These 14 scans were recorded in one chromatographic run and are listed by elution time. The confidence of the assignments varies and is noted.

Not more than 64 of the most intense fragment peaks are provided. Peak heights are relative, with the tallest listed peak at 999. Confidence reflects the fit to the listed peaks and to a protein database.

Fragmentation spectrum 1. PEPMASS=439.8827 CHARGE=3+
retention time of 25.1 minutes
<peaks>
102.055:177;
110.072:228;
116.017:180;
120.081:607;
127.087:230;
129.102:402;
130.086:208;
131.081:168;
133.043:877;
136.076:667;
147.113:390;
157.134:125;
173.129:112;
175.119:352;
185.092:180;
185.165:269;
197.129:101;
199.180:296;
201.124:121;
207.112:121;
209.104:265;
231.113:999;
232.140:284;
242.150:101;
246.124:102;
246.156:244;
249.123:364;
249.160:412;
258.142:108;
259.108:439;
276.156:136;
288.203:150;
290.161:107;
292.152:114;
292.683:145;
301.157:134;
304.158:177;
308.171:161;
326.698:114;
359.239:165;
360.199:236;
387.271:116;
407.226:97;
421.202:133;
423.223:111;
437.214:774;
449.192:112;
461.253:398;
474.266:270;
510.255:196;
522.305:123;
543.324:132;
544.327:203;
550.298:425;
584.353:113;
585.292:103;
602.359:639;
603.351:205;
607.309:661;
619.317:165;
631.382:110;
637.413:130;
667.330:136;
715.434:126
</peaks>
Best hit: HAVELC(cam)PSFEK isolated at M+1
How sure: 99%
Bond coverage: 9 of 10 | Precursor neutral mass: 1316.626 Da (M+1 peak) | Order not fixed by the main ion series: H1-A2
Explained peaks: 102.055 = imm. E, 110.072 = imm. H, 120.081 = imm. F, 129.102 = y1-H2O, 130.086 = y1-NH3, 133.043 = imm. C(cam), 147.113 = y1, 209.104 = b2, 258.142 = y2-H2O, 276.156 = y2, 290.161 = b3-H2O, 304.158 = y5++, 308.171 = b3, 423.223 = y3, 437.214 = b4, 510.255 = y4, 522.305 = a5, 550.298 = b5, 607.309 = y5

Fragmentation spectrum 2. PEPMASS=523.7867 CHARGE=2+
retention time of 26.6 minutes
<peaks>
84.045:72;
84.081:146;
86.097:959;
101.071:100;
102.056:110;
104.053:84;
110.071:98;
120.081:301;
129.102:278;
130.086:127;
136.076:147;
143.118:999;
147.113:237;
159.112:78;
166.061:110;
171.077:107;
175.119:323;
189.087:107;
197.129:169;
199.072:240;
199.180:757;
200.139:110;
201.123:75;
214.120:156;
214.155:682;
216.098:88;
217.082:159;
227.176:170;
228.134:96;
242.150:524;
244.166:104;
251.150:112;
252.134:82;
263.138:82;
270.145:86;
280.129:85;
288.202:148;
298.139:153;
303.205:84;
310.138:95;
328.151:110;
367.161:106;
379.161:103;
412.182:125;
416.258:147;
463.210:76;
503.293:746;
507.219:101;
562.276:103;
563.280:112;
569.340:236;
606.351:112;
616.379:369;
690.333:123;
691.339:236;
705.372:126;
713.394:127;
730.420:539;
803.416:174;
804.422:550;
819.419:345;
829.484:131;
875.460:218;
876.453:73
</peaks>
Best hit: ESVNLSQIR isolated at M+1
How sure: 99%
Bond coverage: 7 of 8 | Precursor neutral mass: 1045.559 Da (M+1 peak) | Order not fixed by the main ion series: E1-S2
Explained peaks: 84.045 = imm. E-H2O, 86.097 = imm. L/I, 101.071 = imm. Q, 102.056 = a1, 175.119 = y1, 189.087 = a2, 199.072 = b2-H2O, 217.082 = b2, 288.202 = y2, 298.139 = b3-H2O, 412.182 = b4-H2O, 416.258 = y3, 503.293 = y4, 616.379 = y5, 713.394 = y6-NH3, 730.420 = y6, 829.484 = y7

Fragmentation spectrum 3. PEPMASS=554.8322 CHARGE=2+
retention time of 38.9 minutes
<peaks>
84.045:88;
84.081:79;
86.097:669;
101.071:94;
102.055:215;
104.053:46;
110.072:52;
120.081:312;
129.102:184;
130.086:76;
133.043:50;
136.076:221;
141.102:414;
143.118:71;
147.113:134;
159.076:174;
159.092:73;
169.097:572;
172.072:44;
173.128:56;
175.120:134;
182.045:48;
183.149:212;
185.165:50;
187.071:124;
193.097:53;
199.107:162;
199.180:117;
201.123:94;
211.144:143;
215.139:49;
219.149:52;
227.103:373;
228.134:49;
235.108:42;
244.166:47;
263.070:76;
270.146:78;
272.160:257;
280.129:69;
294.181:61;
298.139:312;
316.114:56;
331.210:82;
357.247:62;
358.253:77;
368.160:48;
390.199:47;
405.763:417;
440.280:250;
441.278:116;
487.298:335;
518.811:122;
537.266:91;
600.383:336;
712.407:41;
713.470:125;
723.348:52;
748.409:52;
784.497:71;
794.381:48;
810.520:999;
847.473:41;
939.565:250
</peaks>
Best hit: APEPILGVGVR isolated at M+1
How sure: 99%
Bond coverage: 8 of 10 | Precursor neutral mass: 1107.650 Da (M+1 peak) | Order not fixed by the main ion series: G7-V8, G9-V10
Explained peaks: 84.045 = imm. E-H2O, 86.097 = imm. L/I, 102.055 = imm. E, 141.102 = a2, 169.097 = b2, 175.120 = y1, 183.149 = PI-CO internal, 199.107 = PE-CO internal, 211.144 = PI internal, 227.103 = PE internal, 270.146 = a3, 280.129 = b3-H2O, 298.139 = b3, 331.210 = y3, 405.763 = y8++, 487.298 = y5, 518.811 = y10++, 600.383 = y6, 713.470 = y7, 810.520 = y8, 939.565 = y9

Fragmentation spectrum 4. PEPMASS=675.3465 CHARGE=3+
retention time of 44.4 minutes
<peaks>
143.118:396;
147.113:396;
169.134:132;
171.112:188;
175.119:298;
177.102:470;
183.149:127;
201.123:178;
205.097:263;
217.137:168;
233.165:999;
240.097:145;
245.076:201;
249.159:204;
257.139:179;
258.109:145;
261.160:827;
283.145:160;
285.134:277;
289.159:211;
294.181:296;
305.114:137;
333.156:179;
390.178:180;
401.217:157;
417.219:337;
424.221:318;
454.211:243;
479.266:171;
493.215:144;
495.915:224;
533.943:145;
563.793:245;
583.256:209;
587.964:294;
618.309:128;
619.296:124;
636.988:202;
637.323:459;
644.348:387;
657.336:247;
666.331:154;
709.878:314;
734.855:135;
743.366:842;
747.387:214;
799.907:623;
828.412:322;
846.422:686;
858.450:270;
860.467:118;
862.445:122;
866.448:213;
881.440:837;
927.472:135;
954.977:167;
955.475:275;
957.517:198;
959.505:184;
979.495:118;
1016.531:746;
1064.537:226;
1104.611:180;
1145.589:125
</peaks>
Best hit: LFYLHNRPDLAVEC(cam)FK isolated at M+2
How sure: 99%
Bond coverage: 9 of 15 | Precursor neutral mass: 2023.018 Da (M+2 peak) | Order not fixed by the main ion series: H5-D9, L10-V12
Explained peaks: 147.113 = y1, 233.165 = a2, 261.160 = b2, 294.181 = y2, 333.156 = y5-NH3++, 424.221 = b3, 454.211 = y3, 583.256 = y4, 587.964 = y14+++, 636.988 = y15+++, 637.323 = y15+++ 13C, 666.331 = y11-NH3++, 734.855 = y12-NH3++, 743.366 = y12++, 799.907 = y13++, 866.448 = y7, 881.440 = y14++, 954.977 = y15++, 955.475 = y15++ 13C

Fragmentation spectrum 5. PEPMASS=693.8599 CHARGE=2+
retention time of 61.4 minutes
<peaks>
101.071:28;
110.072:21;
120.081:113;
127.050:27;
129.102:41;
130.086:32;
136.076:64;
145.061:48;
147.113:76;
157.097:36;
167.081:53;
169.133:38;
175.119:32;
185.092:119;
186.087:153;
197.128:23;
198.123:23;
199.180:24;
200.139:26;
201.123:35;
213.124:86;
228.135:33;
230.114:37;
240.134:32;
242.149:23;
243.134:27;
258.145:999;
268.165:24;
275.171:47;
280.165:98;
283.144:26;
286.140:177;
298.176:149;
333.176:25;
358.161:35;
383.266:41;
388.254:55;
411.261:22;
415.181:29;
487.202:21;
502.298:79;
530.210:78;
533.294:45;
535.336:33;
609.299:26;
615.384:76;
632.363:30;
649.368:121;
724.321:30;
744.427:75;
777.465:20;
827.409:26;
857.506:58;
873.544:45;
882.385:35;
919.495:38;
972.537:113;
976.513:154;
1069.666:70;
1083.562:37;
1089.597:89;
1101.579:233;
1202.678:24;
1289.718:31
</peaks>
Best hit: (cam)-DIEDLELNLQK
How sure: 65%
Precursor neutral mass: 1385.705 Da
Explained peaks: 101.071 = imm. Q, 129.102 = y1-H2O, 130.086 = y1-NH3, 145.061 = a1, 147.113 = y1, 200.139 = LN-CO internal, 228.135 = LN internal, 242.149 = LQ internal, 243.134 = IE internal, 258.145 = a2, 275.171 = y2, 286.140 = b2, 358.161 = IED internal, 388.254 = y3, 415.181 = b3, 487.202 = EDLE internal, 502.298 = y4, 530.210 = b4, 615.384 = y5, 744.427 = y6, 857.506 = y7, 972.537 = y8, 1083.562 = y9-H2O, 1101.579 = y9

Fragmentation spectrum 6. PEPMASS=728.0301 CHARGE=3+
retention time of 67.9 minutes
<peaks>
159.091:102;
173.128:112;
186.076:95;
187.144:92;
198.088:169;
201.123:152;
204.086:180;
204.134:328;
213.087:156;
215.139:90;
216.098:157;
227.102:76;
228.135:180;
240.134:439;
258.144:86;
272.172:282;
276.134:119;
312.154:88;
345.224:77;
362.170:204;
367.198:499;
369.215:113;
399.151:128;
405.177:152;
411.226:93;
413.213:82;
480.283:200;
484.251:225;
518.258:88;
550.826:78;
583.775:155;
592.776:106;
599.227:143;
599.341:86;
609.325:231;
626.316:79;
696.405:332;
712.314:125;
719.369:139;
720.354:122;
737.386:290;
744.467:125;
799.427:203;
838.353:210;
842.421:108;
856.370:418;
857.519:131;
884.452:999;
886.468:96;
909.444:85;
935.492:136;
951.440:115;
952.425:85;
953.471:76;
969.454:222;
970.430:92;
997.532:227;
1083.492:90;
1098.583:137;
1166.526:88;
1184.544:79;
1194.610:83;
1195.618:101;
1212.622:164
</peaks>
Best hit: EKPEGDEAINTLFQEIYGK isolated at M+1
How sure: 99%
Bond coverage: 11 of 18 | Precursor neutral mass: 2181.068 Da (M+1 peak) | Order not fixed by the main ion series: E1-K2, P3-A8, G18-K19
Explained peaks: 187.144 = TL-CO internal, 198.088 = NT-H2O internal, 204.134 = y2, 215.139 = TL internal, 216.098 = NT internal, 227.102 = PE internal, 228.135 = IN internal, 240.134 = b2-H2O, 258.144 = b2, 276.134 = FQ internal, 367.198 = y3, 399.151 = PEGD internal, 405.177 = FQE internal, 480.283 = y4, 518.258 = LFQE internal, 583.775 = b11-H2O++, 592.776 = b11++, 599.227 = PEGDEA internal, 609.325 = y5, 719.369 = y6-H2O, 720.354 = y6-NH3, 737.386 = y6, 838.353 = b8-H2O, 856.370 = b8, 884.452 = y7, 951.440 = b9-H2O, 952.425 = b9-NH3, 953.471 = y17-H2O++, 969.454 = b9, 997.532 = y8, 1083.492 = b10, 1098.583 = y9, 1166.526 = b11-H2O, 1184.544 = b11, 1194.610 = y10-H2O, 1195.618 = y10-H2O 13C, 1212.622 = y10

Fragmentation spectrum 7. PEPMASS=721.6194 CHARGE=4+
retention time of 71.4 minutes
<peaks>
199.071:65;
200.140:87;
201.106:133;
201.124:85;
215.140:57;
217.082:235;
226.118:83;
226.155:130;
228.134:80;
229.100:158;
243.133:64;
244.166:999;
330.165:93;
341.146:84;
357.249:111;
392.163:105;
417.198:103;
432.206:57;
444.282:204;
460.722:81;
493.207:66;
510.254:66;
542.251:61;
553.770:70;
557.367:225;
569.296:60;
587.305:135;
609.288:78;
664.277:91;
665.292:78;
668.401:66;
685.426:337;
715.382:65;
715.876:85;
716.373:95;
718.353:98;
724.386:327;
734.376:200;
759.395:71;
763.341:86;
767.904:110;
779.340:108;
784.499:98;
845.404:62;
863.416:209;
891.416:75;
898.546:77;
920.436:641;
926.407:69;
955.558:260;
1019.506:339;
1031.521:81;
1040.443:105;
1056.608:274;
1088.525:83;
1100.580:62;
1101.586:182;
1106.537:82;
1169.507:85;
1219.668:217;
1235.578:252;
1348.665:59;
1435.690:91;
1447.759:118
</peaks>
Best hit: KLEDTFEGVSELSPMYTGNVQISIPK isolated at M+1
How sure: 99%
Bond coverage: 19 of 25 | Precursor neutral mass: 2882.448 Da (M+1 peak) | Order not fixed by the main ion series: K1-T5, P14-M15, P25-K26
Explained peaks: 199.071 = DT-H2O internal, 200.140 = VQ-CO internal, 201.106 = PM-CO internal, 201.124 = LS internal, 215.140 = LE-CO internal, 217.082 = DT internal, 226.155 = y2-H2O, 228.134 = VQ internal, 229.100 = PM internal, 243.133 = LE internal, 244.166 = y2, 330.165 = SEL internal, 357.249 = y3, 392.163 = PMY internal, 417.198 = SELS internal, 432.206 = b7++, 444.282 = y4, 460.722 = b8++, 510.254 = b9++, 553.770 = b10++, 557.367 = y5, 569.296 = b5-H2O, 587.305 = b5, 609.288 = b11-H2O++, 664.277 = PMYTGN internal, 668.401 = y6-NH3, 685.426 = y6, 715.382 = y13-H2O++, 715.876 = y13-NH3++, 716.373 = y13-NH3++ 13C, 718.353 = b13++, 724.386 = y13++, 734.376 = b6, 759.395 = y14-NH3++, 767.904 = y14++, 784.499 = y7, 845.404 = b7-H2O, 863.416 = b7, 898.546 = y8, 920.436 = b8, 955.558 = y9, 1019.506 = b9, 1056.608 = y10, 1088.525 = b10-H2O, 1106.537 = b10, 1219.668 = y11, 1235.578 = b11, 1348.665 = b12, 1435.690 = b13, 1447.759 = y13

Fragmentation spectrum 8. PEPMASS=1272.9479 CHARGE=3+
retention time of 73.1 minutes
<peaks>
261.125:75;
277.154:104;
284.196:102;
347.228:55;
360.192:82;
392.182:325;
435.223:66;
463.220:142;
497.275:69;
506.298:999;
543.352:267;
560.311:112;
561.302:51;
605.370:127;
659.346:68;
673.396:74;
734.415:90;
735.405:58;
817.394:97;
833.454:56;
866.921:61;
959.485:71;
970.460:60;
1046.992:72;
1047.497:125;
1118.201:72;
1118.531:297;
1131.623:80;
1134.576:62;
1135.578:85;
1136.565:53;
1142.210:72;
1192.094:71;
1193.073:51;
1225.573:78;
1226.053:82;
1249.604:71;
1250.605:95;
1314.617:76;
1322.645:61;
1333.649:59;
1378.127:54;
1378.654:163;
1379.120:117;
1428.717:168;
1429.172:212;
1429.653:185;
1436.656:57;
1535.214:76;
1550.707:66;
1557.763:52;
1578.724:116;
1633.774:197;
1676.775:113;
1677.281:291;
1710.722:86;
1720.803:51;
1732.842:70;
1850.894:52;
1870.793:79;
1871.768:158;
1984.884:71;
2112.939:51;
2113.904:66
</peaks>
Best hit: YIDAPVSGGVTGAEDGTLTFMVGGADSDMKEAEPVLSK isolated at M+2
How sure: 90%
Bond coverage: 15 of 37 | Precursor neutral mass: 3815.822 Da (M+2 peak) | Order not fixed by the main ion series: Y1-I2, P5-V6, G8-V10, G12-E14, G16-M21, G23-D26, S27-D28, M29-E33, P34-V35, L36-K38
Explained peaks: 277.154 = b2, 347.228 = y3, 392.182 = b3, 435.223 = a4, 463.220 = b4, 497.275 = PVSGGV internal, 543.352 = y5, 659.346 = b6, 817.394 = y16++, 866.921 = y17++, 959.485 = b10, 1047.497 = y20-H2O++, 1131.623 = y10, 1192.094 = y23++, 1249.604 = y24++, 1333.649 = y12, 1378.127 = y27++, 1535.214 = y31++, 1578.724 = y32++, 1633.774 = y16, 1676.775 = y34++, 1677.281 = y34++ 13C, 1732.842 = y17

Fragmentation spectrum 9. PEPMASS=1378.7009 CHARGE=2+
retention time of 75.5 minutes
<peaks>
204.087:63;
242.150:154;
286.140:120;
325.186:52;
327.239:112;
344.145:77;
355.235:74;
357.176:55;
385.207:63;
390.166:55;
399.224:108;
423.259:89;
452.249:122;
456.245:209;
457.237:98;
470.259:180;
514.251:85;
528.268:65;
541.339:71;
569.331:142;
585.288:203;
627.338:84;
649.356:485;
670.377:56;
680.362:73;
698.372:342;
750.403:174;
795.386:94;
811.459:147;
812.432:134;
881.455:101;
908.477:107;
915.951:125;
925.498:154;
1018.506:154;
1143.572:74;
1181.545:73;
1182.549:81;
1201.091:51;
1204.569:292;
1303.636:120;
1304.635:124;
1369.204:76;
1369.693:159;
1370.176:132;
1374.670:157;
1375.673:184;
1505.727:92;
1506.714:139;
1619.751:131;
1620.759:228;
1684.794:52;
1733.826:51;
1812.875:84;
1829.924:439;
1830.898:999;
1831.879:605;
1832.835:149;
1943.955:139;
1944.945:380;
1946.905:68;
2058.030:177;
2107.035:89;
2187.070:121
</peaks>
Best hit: ALGIDVELNPIN(deam)MAVGEHMTPEYLK isolated at M+1
How sure: 85%
Bond coverage: 18 of 24 | Precursor neutral mass: 2755.387 Da (M+1 peak) | Order not fixed by the main ion series: A1-G3, G16-E17, P21-E22, Y23-K25
Explained peaks: 242.150 = b3, 286.140 = GID internal, 325.186 = LNP internal, 327.239 = a4, 344.145 = DVE internal, 355.235 = b4, 357.176 = ELN internal, 385.207 = GIDV internal, 390.166 = PEY internal, 399.224 = LGID internal, 423.259 = y3, 452.249 = b5-H2O, 456.245 = VELN internal, 470.259 = b5, 541.339 = a6, 569.331 = b6, 649.356 = y5, 670.377 = a7, 680.362 = b7-H2O, 698.372 = b7, 750.403 = y6, 811.459 = b8, 881.455 = y7, 908.477 = b9-NH3, 915.951 = y16++, 925.498 = b9, 1018.506 = y8, 1143.572 = y20++, 1201.091 = y21++, 1204.569 = y10, 1303.636 = y11, 1304.635 = y11 13C, 1369.204 = precursor-H2O++, 1369.693 = precursor-NH3++, 1374.670 = y12, 1375.673 = y12 13C, 1505.727 = y13, 1620.759 = y14, 1733.826 = y15, 1812.875 = y16-H2O, 1830.898 = y16, 1944.945 = y17, 2058.030 = y18, 2107.035 = b20, 2187.070 = y19

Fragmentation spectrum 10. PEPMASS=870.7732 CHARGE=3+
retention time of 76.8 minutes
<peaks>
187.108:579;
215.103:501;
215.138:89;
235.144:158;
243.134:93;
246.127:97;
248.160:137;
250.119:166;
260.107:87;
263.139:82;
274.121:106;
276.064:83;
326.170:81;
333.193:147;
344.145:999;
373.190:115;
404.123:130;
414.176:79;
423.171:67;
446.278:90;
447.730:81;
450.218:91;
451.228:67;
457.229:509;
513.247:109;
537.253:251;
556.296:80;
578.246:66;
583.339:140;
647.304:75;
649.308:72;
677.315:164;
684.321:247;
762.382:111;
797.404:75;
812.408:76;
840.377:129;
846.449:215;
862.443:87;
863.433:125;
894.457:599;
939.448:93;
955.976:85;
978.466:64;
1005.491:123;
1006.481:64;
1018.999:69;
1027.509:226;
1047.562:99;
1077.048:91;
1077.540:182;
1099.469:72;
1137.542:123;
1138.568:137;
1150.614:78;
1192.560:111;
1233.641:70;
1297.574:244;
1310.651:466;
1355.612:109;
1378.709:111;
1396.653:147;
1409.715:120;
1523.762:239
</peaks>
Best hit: DVELVGSWTVNVGDQDQALHLWK isolated at M+1
How sure: 99%
Bond coverage: 11 of 22 | Precursor neutral mass: 2609.298 Da (M+1 peak) | Order not fixed by the main ion series: D1-V2, G6-W8, T9-V10, G13-L19, W22-K23
Explained peaks: 187.108 = a2, 215.103 = b2, 215.138 = EL-CO internal, 243.134 = EL internal, 274.121 = SW internal, 333.193 = y2, 344.145 = b3, 446.278 = y3, 457.229 = b4, 556.296 = b5, 583.339 = y4, 762.382 = y13++, 862.443 = y15++, 1018.999 = y18-NH3++, 1027.509 = y18++, 1077.048 = y19++, 1310.651 = y11, 1409.715 = y12, 1523.762 = y13

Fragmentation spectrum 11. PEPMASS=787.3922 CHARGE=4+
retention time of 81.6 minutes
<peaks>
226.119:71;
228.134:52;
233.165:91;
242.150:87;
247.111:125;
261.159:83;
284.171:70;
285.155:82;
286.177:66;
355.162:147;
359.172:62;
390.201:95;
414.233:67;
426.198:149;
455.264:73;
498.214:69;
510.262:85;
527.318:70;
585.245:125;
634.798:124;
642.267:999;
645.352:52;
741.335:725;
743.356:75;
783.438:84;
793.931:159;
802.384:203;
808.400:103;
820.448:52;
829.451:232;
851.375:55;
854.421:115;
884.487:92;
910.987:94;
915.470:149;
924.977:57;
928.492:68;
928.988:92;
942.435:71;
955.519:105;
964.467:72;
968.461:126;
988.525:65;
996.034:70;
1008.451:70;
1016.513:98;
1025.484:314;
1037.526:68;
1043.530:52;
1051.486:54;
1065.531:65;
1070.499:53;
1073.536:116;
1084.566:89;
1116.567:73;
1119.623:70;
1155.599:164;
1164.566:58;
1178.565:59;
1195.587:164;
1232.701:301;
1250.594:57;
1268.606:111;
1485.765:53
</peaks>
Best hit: KPGQNYNITGPFN(deam)VMSEIAEATSAILDHK
How sure: 65%
Other possibilities: KPGQNYNITGPFNVMSEIAEATSAILDHK isolated at M+1 25%
Deamidation and a 13C precursor both add about 1 Da.
Precursor neutral mass: 3145.540 Da
Explained peaks for the leading candidate: 284.171 = y2, 783.438 = y7, 802.384 = b7, 808.400 = y15++, 884.487 = y8, 915.470 = b8, 955.519 = y9, 988.525 = a9, 1016.513 = b9, 1073.536 = b10, 1084.566 = y10, 1155.599 = y11, 1164.566 = y22-NH3++

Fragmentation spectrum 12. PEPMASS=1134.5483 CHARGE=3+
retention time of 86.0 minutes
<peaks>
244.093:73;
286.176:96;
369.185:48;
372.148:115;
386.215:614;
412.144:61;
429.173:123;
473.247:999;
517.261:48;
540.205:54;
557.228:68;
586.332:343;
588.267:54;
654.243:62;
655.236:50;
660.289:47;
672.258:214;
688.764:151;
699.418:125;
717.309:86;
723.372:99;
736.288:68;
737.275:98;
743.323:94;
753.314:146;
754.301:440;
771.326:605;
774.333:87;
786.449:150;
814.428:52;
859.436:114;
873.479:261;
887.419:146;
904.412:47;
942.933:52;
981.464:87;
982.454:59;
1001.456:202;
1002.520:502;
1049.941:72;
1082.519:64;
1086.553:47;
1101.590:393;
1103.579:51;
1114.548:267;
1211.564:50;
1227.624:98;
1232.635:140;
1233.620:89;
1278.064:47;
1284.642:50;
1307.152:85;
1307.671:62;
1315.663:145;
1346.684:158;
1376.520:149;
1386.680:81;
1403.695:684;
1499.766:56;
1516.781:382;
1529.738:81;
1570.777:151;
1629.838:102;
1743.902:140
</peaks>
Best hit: NEQGQDVPLTEM(ox)EGINILGNMVESSILSPNR isolated at M+1
How sure: 99%
Bond coverage: 22 of 30 | Precursor neutral mass: 3400.623 Da (M+1 peak) | Order not fixed by the main ion series: N1-E2, P8-L9, M12-I15, N16-I17, P29-R31
Explained peaks: 244.093 = b2, 369.185 = y3-NH3, 372.148 = b3, 386.215 = y3, 412.144 = b4-NH3, 429.173 = b4, 473.247 = y4, 540.205 = b5-NH3, 557.228 = b5, 586.332 = y5, 588.267 = PLTEM(ox) internal, 654.243 = b6-H2O, 655.236 = b6-NH3, 672.258 = b6, 699.418 = y6, 717.309 = PLTEM(ox)E internal, 753.314 = b7-H2O, 754.301 = b7-NH3, 771.326 = b7, 786.449 = y7, 873.479 = y8, 981.464 = b9, 1002.520 = y9, 1082.519 = b10, 1086.553 = y20-H2O++, 1101.590 = y10, 1211.564 = b11, 1232.635 = y11, 1307.152 = y24-NH3++, 1315.663 = y24++, 1346.684 = y12, 1386.680 = y13-NH3, 1403.695 = y13, 1499.766 = y14-NH3, 1516.781 = y14, 1570.777 = y29-NH3++, 1743.902 = y16

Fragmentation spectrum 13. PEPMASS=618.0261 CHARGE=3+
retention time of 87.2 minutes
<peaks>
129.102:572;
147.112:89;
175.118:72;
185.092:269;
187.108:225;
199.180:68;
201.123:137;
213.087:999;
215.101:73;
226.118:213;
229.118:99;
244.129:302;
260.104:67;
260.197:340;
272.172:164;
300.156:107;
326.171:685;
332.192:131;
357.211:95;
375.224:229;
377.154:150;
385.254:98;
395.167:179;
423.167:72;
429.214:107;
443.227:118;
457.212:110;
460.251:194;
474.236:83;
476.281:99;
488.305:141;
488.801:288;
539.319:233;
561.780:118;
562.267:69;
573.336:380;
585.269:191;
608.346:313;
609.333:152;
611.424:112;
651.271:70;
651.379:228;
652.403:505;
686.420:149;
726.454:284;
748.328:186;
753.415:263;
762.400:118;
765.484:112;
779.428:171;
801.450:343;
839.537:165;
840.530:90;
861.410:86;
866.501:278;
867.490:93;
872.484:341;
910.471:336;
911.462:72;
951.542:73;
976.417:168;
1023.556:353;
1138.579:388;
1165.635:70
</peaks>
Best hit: DVPKAIEILADIIQNAK isolated at M+1
How sure: 99%
Bond coverage: 10 of 16 | Precursor neutral mass: 1851.056 Da (M+1 peak) | Order not fixed by the main ion series: D1-V2, P3-E7, N15-A16
Explained peaks: 129.102 = y1-H2O, 147.112 = y1, 187.108 = a2, 201.123 = y2-NH3, 215.101 = b2, 300.156 = LAD internal, 332.192 = y3, 443.227 = y4-NH3, 460.251 = y4, 539.319 = PKAIE internal, 573.336 = y5, 652.403 = PKAIEI internal, 686.420 = y6, 753.415 = b7, 801.450 = y7, 866.501 = b8, 872.484 = y8, 1165.635 = b11

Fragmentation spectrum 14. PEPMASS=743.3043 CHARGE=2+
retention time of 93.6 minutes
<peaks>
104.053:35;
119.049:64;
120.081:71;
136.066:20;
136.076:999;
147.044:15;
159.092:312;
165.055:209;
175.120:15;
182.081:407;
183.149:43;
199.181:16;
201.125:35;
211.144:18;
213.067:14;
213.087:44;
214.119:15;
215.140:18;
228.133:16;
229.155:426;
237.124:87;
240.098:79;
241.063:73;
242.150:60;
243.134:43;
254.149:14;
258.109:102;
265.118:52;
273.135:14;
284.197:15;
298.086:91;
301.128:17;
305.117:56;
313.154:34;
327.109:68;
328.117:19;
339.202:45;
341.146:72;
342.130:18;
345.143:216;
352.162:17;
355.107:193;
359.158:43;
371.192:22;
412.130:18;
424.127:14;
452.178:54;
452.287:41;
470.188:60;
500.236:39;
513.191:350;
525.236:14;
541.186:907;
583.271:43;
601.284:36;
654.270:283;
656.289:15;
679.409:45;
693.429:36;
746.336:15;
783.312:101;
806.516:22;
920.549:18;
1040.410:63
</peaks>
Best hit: C(pyrocam)PGGWLEQETYY
How sure: 75%
Precursor neutral mass: 1484.594 Da
Explained peaks: 136.076 = imm. Y, 159.092 = imm. W, 182.081 = y1, 213.067 = a2, 215.140 = LE-CO internal, 237.124 = TY-CO internal, 240.098 = EQ-H2O internal, 241.063 = b2, 243.134 = LE internal, 258.109 = EQ internal, 265.118 = TY internal, 298.086 = b3, 301.128 = GGW internal, 327.109 = a4, 341.146 = QET-H2O internal, 345.143 = y2, 355.107 = b4, 359.158 = QET internal, 371.192 = LEQ internal, 500.236 = LEQE internal, 513.191 = a5, 541.186 = b5, 654.270 = b6, 783.312 = b7, 1040.410 = b9

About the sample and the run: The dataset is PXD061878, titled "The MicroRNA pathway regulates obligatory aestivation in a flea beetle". Sample species: Psylliodes chrysocephalus. Sample details: material: whole body, adult females (pool of 4). For digestion, trypsin was used. Instrument: Q Exactive (fragmentation by HCD).